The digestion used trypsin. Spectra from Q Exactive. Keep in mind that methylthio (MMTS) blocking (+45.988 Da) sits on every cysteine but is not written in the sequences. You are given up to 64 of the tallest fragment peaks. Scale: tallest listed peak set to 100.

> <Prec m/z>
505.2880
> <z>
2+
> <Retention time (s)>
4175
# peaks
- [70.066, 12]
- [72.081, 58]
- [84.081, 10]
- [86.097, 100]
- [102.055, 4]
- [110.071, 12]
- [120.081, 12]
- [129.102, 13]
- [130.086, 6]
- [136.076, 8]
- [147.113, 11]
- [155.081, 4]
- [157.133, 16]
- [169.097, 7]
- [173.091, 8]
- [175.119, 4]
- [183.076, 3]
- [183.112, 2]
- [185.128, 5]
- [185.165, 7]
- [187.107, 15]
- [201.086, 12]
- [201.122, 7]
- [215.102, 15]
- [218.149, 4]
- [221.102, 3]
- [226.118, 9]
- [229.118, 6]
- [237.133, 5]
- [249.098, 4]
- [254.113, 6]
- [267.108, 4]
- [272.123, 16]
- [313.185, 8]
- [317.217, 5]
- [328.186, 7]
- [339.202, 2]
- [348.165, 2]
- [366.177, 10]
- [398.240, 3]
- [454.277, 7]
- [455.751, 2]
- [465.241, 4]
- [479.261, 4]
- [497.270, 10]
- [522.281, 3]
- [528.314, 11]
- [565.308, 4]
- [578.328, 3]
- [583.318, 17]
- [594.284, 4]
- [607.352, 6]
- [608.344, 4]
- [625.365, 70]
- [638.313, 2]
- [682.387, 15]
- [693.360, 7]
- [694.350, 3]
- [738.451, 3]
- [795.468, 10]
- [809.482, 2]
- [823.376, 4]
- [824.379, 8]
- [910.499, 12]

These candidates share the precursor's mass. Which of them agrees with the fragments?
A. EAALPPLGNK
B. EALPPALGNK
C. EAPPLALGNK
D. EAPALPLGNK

A, sequence EAALPPLGNK. Number of matched b and y ions: 8 for A, 3 for B, 3 for C and 4 for D.

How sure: near certain, 99%
Marked peaks:
m/z 147.113: y1
m/z 528.314: y5
m/z 625.365: y6
m/z 313.185: y6 2+
m/z 738.451: y7
m/z 809.482: y8
m/z 201.086: b2
m/z 272.123: b3
m/z 129.102: y1-H2O
m/z 130.086: y1-NH3
m/z 608.344: y6-NH3
m/z 183.076: b2-H2O
m/z 254.113: b3-H2O
m/z 102.055: a1
m/z 173.091: a2
m/z 157.133: internal-AL-CO
m/z 185.128: internal-AL
m/z 479.261: internal-PPLGN
m/z 70.066: immonium P
m/z 84.081: immonium K-NH3
m/z 86.097: immonium L/I